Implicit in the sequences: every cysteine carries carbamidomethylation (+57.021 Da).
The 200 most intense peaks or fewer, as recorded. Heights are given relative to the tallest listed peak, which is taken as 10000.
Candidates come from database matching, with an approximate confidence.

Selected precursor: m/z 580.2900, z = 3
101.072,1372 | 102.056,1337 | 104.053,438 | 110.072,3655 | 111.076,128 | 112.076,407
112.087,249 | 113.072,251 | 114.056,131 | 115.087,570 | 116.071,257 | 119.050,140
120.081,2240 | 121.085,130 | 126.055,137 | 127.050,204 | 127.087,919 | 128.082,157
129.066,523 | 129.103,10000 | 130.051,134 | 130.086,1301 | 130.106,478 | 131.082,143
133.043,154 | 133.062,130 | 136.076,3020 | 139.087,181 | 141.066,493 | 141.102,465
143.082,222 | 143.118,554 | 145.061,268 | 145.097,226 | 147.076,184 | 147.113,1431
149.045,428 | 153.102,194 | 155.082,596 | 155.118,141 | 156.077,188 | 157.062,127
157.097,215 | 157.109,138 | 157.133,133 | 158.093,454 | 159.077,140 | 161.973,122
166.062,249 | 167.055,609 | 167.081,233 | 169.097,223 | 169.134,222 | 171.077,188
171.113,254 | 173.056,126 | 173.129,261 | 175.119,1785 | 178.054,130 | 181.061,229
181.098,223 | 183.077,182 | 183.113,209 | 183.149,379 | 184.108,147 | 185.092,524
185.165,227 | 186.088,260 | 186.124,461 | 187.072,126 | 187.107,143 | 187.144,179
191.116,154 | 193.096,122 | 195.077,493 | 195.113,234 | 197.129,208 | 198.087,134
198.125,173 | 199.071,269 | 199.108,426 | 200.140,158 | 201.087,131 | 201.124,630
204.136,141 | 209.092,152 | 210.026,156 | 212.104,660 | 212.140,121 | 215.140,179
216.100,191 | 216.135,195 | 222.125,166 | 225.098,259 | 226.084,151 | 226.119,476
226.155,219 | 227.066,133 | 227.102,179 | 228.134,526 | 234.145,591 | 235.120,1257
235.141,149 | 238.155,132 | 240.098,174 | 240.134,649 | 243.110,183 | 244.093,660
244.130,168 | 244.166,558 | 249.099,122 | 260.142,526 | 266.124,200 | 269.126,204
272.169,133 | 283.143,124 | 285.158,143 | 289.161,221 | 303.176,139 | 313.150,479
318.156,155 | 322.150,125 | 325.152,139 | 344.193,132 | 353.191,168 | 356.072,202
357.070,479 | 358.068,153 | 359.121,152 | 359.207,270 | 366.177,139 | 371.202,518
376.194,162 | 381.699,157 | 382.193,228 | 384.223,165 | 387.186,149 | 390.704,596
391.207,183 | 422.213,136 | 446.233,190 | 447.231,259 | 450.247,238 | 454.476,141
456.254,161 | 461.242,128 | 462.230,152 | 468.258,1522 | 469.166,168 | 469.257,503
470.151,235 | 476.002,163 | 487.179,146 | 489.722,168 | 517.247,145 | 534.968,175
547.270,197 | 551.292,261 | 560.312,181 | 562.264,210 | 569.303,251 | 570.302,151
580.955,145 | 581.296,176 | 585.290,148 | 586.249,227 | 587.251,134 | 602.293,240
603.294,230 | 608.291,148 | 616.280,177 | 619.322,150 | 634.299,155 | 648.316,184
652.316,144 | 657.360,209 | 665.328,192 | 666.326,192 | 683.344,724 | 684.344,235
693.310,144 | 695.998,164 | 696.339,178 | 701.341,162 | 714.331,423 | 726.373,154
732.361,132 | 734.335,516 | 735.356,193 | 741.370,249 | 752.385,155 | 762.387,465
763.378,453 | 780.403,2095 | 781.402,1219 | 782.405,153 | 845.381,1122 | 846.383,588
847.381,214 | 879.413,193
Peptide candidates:
* MKVQDQDLPNTPHSK as its M+1 isotope (prob. 90%)
Mods: none
Molecular formula: C73H120N22O25S
Calculated monoisotopic mass: 1736.8516 Da
Bonds covered: 11 of 14
Protein: Desmocollin-1 (DSC1, Q08554)
Organism: Homo sapiens
Order not fixed by the main ion series: M1-K2, Q4-D5, Q6-D7
Interpreted peaks: {"129.103": "y1-H2O", "110.072": "imm H", "780.403": "y7", "468.258": "y4", "147.113": "y1", "101.072": "imm Q", "130.086": "y1-NH3", "781.402": "y7 isotope", "845.381": "b7", "683.344": "y6", "390.704": "y7 2+", "234.145": "y2", "846.383": "b7 isotope", "260.142": "b2", "371.202": "y3", "469.257": "y4 isotope", "313.150": "int. PNT", "130.106": "y1-H2O isotope", "226.119": "y4-NH3 2+", "762.387": "y7-H2O", "763.378": "y7-NH3", "104.053": "imm M", "359.207": "b3", "551.292": "y5-H2O", "569.303": "y5", "602.293": "b5", "450.247": "y4-H2O", "684.344": "y6 isotope", "603.294": "b5 isotope", "382.193": "y7-NH3 2+", "847.381": "b7 2nd isotope", "216.135": "y2-H2O", "666.326": "y6-NH3", "665.328": "y6-H2O", "391.207": "y7 2+ isotope", "353.191": "y3-H2O", "381.699": "y7-H2O 2+", "782.405": "y7 2nd isotope", "359.121": "int. DQD", "570.302": "y5 isotope", "585.290": "b10 2+", "487.179": "int. QDQD", "285.158": "y5 2+", "111.076": "imm H isotope", "322.150": "int. PHS"}

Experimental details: organism=Homo sapiens. Recorded for this sample: material: peripheral blood mononuclear cells; treatment: inflammatory stimulation; extract: cytoplasmic protein fraction; method: Q Exactive, shotgun LC-MS/MS. Peptides were produced with trypsin as the protease. Frag. method: HCD.